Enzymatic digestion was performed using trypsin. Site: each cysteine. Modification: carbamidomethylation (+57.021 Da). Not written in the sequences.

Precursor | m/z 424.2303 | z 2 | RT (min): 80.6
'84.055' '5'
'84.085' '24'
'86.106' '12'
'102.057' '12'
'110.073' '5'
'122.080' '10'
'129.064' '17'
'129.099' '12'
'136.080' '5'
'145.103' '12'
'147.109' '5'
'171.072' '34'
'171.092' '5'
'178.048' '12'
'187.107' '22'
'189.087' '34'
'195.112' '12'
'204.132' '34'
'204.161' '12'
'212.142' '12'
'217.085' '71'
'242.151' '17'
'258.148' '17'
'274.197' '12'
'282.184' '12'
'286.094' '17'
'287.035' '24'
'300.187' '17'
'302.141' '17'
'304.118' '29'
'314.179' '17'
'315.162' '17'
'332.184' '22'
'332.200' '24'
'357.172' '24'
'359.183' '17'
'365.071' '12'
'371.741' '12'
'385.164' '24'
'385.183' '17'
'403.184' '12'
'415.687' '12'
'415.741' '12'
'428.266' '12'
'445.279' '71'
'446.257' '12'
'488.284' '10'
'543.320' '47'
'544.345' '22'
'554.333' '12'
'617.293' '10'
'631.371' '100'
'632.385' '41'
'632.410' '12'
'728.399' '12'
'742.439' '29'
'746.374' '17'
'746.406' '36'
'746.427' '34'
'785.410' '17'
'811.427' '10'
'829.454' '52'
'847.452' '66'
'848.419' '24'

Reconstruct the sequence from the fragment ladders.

The precursor, m/z 424.2303 with charge state 2+, has neutral mass 846.446 Da.

Take water plus a proton (19.018) as the start and read the y series from the C-terminus:
y1 147.109: +128.091 = K
y2 204.132: +57.023 = G
y3 332.200: +128.068 = Q
y4 445.279: +113.079 = L/I
y5 544.345: +99.066 = V
y6 631.371: +87.026 = S
y7 746.406: +115.035 = D
Spacing between the final y ion and MH+: 101.05 = T

Beginning at a proton (1.007), read the b ions from the N-terminus:
b2 217.085: +216.078 = a gap that fits D + T, or E + S (order open)
b3 304.118: +87.033 = S
b4 403.184: +99.066 = V

matched_peptide = TDSVIQGK; calculated_mass = 846.445 Da. The ladders do not distinguish L from I.

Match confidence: 0.99
Ions assigned: 147.109 y1; 187.107 y2-NH3; 189.087 a2; 204.132 y2; 217.085 b2; 286.094 b3-H2O; 302.141 internal DSV; 304.118 b3; 314.179 y3-H2O; 315.162 y3-NH3; 332.200 y3; 385.164 b4-H2O; 403.184 b4; 428.266 y4-NH3; 445.279 y4; 544.345 y5; 631.371 y6; 632.385 y6 isotope; 728.399 y7-H2O; 746.406 y7; 847.452 prec